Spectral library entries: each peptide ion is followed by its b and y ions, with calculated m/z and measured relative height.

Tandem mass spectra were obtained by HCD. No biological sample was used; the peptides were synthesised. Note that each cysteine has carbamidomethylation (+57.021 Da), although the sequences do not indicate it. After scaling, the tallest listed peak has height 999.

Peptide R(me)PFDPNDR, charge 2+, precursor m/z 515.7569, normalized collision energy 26
175.119	160	y1
268.177	20	b2
415.245	30	b3
430.698	30	y7²⁺
501.242	999	y4
530.272	959	b4
741.368	20	b6
763.337	20	y6
856.395	170	b7
860.390	40	y7

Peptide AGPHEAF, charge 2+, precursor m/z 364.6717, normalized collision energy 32
129.066	340	b2
166.086	999	y1
226.119	40	b3
237.123	50	y2
363.178	150	b4
492.220	480	b5
503.225	210	y4
563.257	210	b6
600.278	80	y5
657.299	90	y6

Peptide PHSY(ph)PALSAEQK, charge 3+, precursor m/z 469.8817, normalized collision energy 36
147.113	250	y1
235.119	509	b2
275.171	200	y2
283.094	80	b4²⁺
322.151	100	b3
331.620	60	b5²⁺
404.214	110	y3
475.251	270	y4
562.283	829	y5
565.181	999	b4
662.233	60	b5
675.367	180	y6
733.271	809	b6
746.404	30	y7
846.355	20	b7

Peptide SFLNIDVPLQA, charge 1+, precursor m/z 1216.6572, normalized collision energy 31
218.114	450	y2
235.108	220	b2
331.198	90	y3
348.192	170	b3
428.250	999	y4
462.235	290	b4
527.319	130	y5
575.319	220	b5
690.346	190	b6
789.414	170	b7
886.467	10	b8

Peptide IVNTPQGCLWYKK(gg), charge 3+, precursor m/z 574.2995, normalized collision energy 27
213.160	290	b2
261.156	150	y1
327.203	90	b3
369.700	30	y4²⁺
389.251	160	y2
426.242	10	y5²⁺
428.250	120	b4
506.258	40	y6²⁺
534.768	10	y7²⁺
552.314	310	y3
598.798	20	y8²⁺
647.324	999	y9²⁺
653.362	30	b6
697.848	210	y10²⁺
710.383	20	b7
738.393	330	y4
754.869	170	y11²⁺
804.404	160	y12²⁺
851.477	120	y5
870.414	40	b8
983.498	30	b9
1011.508	40	y6
1068.530	110	y7
1196.588	20	y8
1293.641	100	y9

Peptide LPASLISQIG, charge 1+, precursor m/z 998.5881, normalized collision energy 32
211.144	80	b2
282.181	70	b3
317.182	10	y3
369.213	779	b4
404.214	30	y4
482.297	999	b5
595.381	380	b6
682.413	100	b7
810.472	330	b8
885.504	20	y9
923.556	130	b9

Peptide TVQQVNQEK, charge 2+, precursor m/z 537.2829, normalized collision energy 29
147.113	80	y1
201.123	509	b2
276.155	90	y2
329.182	90	b3
437.225	340	y7²⁺
518.257	450	y4
617.325	380	y5
745.384	529	y6
873.442	999	y7

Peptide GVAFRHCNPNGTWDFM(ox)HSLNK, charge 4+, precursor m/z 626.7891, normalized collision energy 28
147.113	394	y1
157.097	394	b2
228.134	91	b3
261.156	318	y2
299.669	121	y5²⁺
334.685	76	b6²⁺
373.187	76	y6²⁺
374.240	76	y3
414.700	303	b7²⁺
446.721	303	y7²⁺
461.272	363	y4
471.722	999	b8²⁺
504.234	61	y8²⁺
520.248	91	b9²⁺
521.573	272	y13³⁺
531.304	91	b5
577.270	197	b10²⁺
587.263	76	b15³⁺
597.274	151	y9²⁺
598.331	454	y5
605.780	166	b11²⁺
647.798	197	y10²⁺
656.304	257	b12²⁺
668.363	166	b6
676.309	242	y11²⁺
733.330	197	y12²⁺
745.366	212	y6
749.344	121	b13²⁺
759.674	257	y18³⁺
781.856	530	y13²⁺
783.353	681	y19³⁺
786.681	151	b20³⁺
806.857	923	b14²⁺
880.392	182	b15²⁺
892.435	197	y7
942.436	454	b8
953.909	106	b16²⁺
1007.461	166	y8
1193.541	121	y9

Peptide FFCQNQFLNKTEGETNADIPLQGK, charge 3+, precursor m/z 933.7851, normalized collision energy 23
204.134	190	y2
295.144	120	b2
332.193	110	y3
445.277	40	y4
455.175	150	b3
542.330	999	y5
583.233	50	b4
655.414	190	y6
686.341	20	y13²⁺
697.276	50	b5
714.840	40	b11²⁺
770.441	260	y7
779.361	50	b12²⁺
800.912	120	y15²⁺
807.872	30	b13²⁺
825.335	100	b6
841.478	200	y8
857.934	140	y16²⁺
872.393	100	b14²⁺
914.476	150	y17²⁺
922.917	40	b15²⁺
955.521	210	y9
972.403	70	b7
979.939	60	b16²⁺
988.010	110	y18²⁺
1015.457	90	b17²⁺
1052.039	80	y19²⁺
1056.568	210	y10
1072.971	140	b18²⁺
1085.487	80	b8
1109.061	160	y20²⁺
1129.513	90	b19²⁺
1173.090	120	y21²⁺
1185.611	30	y11
1242.632	190	y12
1253.106	210	y22²⁺
1298.610	20	b22²⁺
1327.625	40	b10
1371.675	70	y13
1428.673	20	b11
1472.723	30	y14
1557.715	30	b12
1743.780	20	b14

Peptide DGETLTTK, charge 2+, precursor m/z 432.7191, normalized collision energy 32
147.113	380	y1
173.056	639	b2
248.160	549	y2
302.098	150	b3
349.208	789	y3
462.292	410	y4
563.340	999	y5
692.383	350	y6
749.404	450	y7

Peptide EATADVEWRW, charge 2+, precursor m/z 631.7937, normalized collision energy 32
201.087	170	b2
205.097	240	y1
361.198	170	y2
488.199	60	b5
547.278	659	y3
676.320	729	y4
775.389	609	y5
890.416	999	y6
961.453	609	y7
1062.500	480	y8

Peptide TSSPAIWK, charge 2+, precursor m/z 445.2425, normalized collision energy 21
147.113	70	y1
189.087	480	b2
276.119	50	b3
307.687	290	y5²⁺
333.192	260	y2
351.203	370	y6²⁺
444.209	20	b5
446.276	80	y3
517.313	110	y4
557.293	30	b6
614.366	839	y5
701.398	999	y6
743.372	20	b7
788.430	210	y7

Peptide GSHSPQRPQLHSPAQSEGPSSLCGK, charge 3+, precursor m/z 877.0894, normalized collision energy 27
369.152	400	b4
613.313	400	b11²⁺
656.829	999	b12²⁺
659.309	200	y13²⁺
702.825	200	y14²⁺
804.903	200	b15²⁺
805.387	400	y8
912.940	200	b17²⁺
1131.058	599	y21²⁺
1174.574	200	y22²⁺
1317.610	599	y13
1404.642	200	y14